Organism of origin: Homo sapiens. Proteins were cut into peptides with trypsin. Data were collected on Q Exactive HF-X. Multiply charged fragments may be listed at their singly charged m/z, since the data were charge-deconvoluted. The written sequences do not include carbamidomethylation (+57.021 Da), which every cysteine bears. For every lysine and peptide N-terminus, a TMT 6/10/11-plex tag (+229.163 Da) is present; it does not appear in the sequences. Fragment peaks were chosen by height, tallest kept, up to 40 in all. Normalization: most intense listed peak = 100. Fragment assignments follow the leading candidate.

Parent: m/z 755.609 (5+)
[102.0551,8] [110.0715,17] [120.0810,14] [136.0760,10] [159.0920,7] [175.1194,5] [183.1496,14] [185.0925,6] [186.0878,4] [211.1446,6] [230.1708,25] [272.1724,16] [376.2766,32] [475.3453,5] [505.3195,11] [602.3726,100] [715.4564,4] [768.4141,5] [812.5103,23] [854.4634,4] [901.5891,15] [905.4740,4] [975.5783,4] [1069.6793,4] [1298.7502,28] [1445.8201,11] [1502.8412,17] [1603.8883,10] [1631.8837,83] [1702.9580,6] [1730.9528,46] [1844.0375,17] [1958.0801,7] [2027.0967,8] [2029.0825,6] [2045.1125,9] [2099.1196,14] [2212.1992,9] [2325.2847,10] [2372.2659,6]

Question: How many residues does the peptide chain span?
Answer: The peptide is 32 residues long.

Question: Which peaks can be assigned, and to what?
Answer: 376.2766 is y1+ | 505.3195 is y2+ | 602.3726 is y3+ | 715.4564 is y4+ | 812.5103 is y5+ | 901.5891 is b5+ | 1069.6793 is b7+ | 1298.7502 is b10+ | 1445.8201 is b11+ | 1502.8412 is b12+ | 1631.8837 is b13+ | 1730.9528 is b14+ | 1844.0375 is b15+ | 1958.0801 is b16+ | 2045.1125 is b17+ | 2372.2659 is b21+ | 2027.0967 is b17-H2O+ | 2099.1196 is b18-NH3+ | 1603.8883 is a13+ | 1702.9580 is a14+ | 183.1496 is internal PL-CO | 186.0878 is internal AN | 211.1446 is internal PL | 102.0551 is immonium E | 120.0810 is immonium F | 230.1708 is tag ion

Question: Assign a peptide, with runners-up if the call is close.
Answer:
1. VGGTKPAGGDFGEVLNSAANASATTTEPLPEK: confident

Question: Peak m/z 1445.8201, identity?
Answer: The ion b11+ gives the peak at m/z 1445.8201; it corresponds to the first 11 residues (VGGTKPAGGDF), charge 1+.

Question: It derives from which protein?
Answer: Tumor protein D52 (TPD52, P55327), residues 188 to 219.

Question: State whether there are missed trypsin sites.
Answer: It has none.

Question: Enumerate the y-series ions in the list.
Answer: y1, y2, y3, y4 and y5.